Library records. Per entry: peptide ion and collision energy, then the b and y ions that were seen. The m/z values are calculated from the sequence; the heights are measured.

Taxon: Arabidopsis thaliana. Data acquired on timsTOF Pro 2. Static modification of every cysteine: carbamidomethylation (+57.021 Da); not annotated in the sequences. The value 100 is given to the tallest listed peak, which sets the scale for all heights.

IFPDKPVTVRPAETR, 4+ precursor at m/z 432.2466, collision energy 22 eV
414.7379:100% [y7 2+]
627.3699:98% [y11 2+]
563.3224:95% [y10 2+]
514.7960:95% [y9 2+]
684.8834:76% [y12 2+]
797.4556:52% [b7]
733.4097:51% [y13 2+]
573.2991:39% [y5]

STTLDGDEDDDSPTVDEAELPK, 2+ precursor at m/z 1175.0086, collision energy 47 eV
244.1656:100% [y2]
518.2457:68% [b5]
1300.6267:48% [y12]
686.3719:40% [y6]
1098.5677:36% [y10]
1001.5150:35% [y9]
1530.6805:32% [y14]
690.2941:29% [b7]
801.3989:29% [y7]
1548.6184:25% [b15]

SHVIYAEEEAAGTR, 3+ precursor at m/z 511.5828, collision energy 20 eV
733.3475:100% [y7]
671.3511:95% [b6]
465.2218:94% [b8 2+]
529.7431:84% [b9 2+]
565.2617:72% [b10 2+]
604.3049:71% [y6]
475.2623:71% [y5]
333.1881:60% [y3]
800.3937:53% [b7]
600.3140:53% [b5]
404.2252:50% [y4]
437.2507:44% [b4]
1058.4789:29% [b9]
324.1666:29% [b3]
929.4363:23% [b8]

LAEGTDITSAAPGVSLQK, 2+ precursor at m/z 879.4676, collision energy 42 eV
587.2672:100% [b6]
475.2875:89% [y4]
728.4301:69% [y7]
388.2554:59% [y3]
870.5043:58% [y9]
631.3774:56% [y6]
957.5364:53% [y10]
1171.6681:44% [y12]
1030.5051:42% [b11]
959.4680:38% [b10]
1127.5579:38% [b12]
801.3989:34% [b8]
799.4672:33% [y8]
1058.5841:29% [y11]
888.4309:25% [b9]
1286.6951:20% [y13]
574.3559:16% [y5]
700.3512:13% [b7]

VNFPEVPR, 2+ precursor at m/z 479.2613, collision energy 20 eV
597.3355:100% [y5]
371.2401:53% [y3]
686.3508:39% [b6]
272.1717:37% [y2]
361.1870:33% [b3]
744.4039:32% [y6]
500.2827:28% [y4]
858.4468:27% [y7]

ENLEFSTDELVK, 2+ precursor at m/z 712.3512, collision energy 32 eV
246.1812:100% [y2]
791.4146:84% [y7]
357.1768:70% [b3]
1067.5255:54% [y9]
488.3079:54% [y4]
359.2653:52% [y3]
1065.4371:48% [b9]
938.4829:34% [y8]
603.3348:30% [y5]
704.3825:23% [y6]
486.2195:15% [b4]
633.2878:15% [b5]